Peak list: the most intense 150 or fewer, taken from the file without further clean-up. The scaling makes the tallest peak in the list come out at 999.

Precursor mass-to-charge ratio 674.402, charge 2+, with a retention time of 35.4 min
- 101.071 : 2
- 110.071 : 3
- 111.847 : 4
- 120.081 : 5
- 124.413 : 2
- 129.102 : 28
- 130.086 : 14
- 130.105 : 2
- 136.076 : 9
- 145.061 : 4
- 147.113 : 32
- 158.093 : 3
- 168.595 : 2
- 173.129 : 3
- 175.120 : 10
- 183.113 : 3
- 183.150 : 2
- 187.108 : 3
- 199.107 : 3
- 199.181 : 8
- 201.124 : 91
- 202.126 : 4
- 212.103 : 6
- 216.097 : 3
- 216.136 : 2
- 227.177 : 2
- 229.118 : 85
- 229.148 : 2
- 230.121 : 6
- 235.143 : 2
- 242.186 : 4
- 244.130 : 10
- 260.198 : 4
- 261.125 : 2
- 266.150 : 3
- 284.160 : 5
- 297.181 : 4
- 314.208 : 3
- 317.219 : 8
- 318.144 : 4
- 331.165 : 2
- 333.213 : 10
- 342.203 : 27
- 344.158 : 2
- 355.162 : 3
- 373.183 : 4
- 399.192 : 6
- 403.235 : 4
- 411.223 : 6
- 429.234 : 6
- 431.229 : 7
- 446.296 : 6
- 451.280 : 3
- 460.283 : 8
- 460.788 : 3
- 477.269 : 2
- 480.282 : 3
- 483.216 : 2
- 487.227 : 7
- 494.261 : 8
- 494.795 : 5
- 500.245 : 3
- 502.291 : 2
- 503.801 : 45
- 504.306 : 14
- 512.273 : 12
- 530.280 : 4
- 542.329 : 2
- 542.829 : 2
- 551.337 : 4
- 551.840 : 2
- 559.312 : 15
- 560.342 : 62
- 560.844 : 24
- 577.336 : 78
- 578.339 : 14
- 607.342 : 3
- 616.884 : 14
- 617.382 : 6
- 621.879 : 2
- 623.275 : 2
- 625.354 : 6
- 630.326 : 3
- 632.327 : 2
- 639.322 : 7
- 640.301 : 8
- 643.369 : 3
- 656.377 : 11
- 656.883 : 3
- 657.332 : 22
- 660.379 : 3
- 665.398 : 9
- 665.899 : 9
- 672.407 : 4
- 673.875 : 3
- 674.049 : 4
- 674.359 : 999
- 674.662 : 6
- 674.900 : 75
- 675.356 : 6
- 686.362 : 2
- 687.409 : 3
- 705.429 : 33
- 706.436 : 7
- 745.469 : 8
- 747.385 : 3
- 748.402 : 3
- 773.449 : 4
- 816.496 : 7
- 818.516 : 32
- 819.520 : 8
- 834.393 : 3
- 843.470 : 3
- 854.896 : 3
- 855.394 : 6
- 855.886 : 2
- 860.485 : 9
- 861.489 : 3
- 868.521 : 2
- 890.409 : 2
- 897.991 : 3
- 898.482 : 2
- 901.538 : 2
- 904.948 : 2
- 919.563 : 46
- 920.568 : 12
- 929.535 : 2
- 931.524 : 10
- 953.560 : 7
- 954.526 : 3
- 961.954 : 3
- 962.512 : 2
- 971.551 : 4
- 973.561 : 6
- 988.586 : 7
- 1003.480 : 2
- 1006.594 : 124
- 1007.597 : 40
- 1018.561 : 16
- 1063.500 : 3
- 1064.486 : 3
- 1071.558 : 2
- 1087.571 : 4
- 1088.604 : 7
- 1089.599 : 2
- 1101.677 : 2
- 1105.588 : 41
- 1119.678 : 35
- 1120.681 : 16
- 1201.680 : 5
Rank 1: DLLSTLKPYGIK [99%]
Chemical formula: C63H106N14O18 | Explained intensity: 41% | Backbone bonds with an ion: 11 of 11 | Source protein: D-alanine--D-alanine ligase (ddl, F0RAK7) | Residues: 119-130 | Organism: Cellulophaga lytica | Neutral mass: 1346.789 Da | Residues whose order the peaks leave open: none
Peaks accounted for: 1006.594 y9; 201.124 a2; 229.118 b2; 577.336 y5; 560.342 y10++; 919.563 y8; 503.801 y9++; 1007.597 y9 isotope; 1119.678 y10; 705.429 y6; 818.516 y7; 147.113 y1; 129.102 y1-H2O; 342.203 b3; 560.844 y10++ isotope; 1120.681 y10 isotope; 616.884 y11++; 578.339 y5 isotope; 504.306 y9++ isotope; 130.086 y1-NH3; 512.273 b5-H2O; 920.568 y8 isotope; 136.076 Y immonium; 665.398 precursor-H2O++; 665.899 precursor-H2O++ isotope; 317.219 y3; 819.520 y7 isotope; 199.181 int LL-CO; 460.283 y8++; 706.436 y6 isotope; 431.229 int PYGI; 1088.604 b10; 988.586 y9-H2O; 411.223 b4-H2O; 230.121 b2 isotope; 617.382 y11++ isotope; 625.354 b6-H2O; 429.234 b4; 1201.680 b11; 494.795 y9-H2O++; 551.337 y10-H2O++; 318.144 int PYG; 242.186 y2-H2O; 202.126 a2 isotope; 260.198 y2; 530.280 b5; 643.369 b6; 480.282 y4; 460.788 y8++ isotope; 451.280 y8-H2O++; 314.208 a3; 1101.677 y10-H2O; 551.840 y10-H2O++ isotope; 1089.599 b10 isotope; 227.177 int LL; 502.291 a5; 130.105 y1-H2O isotope; 868.521 b8; 261.125 int PY
Likely co-fragmented peptide: SGVSSDAWLLSVK (2+, m/z 674.86): 145.061 b2; 244.130 b3; 333.213 y3; 446.296 y4; 816.496 y7; 931.524 y8; 1018.561 y9; 1105.588 y10

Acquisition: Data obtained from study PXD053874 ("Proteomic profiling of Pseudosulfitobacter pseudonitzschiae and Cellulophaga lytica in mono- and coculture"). The study's record names Cellulophaga lytica and Pseudosulfitobacter pseudonitzschiae. Cells harvested from RMAR agar plates, lysed in SDS/DTT buffer by sonication, digested using protein aggregation capture on microparticles; nano-LC (nLC1000) Orbitrap Exploris 480 data-dependent MS/MS, label-free quantification with MaxQuant. The sample: material: cells from agar colonies; medium: RMAR agar (1.2% agar). Digestion protease: trypsin. Instrument: Orbitrap Exploris 480 (fragmentation by HCD).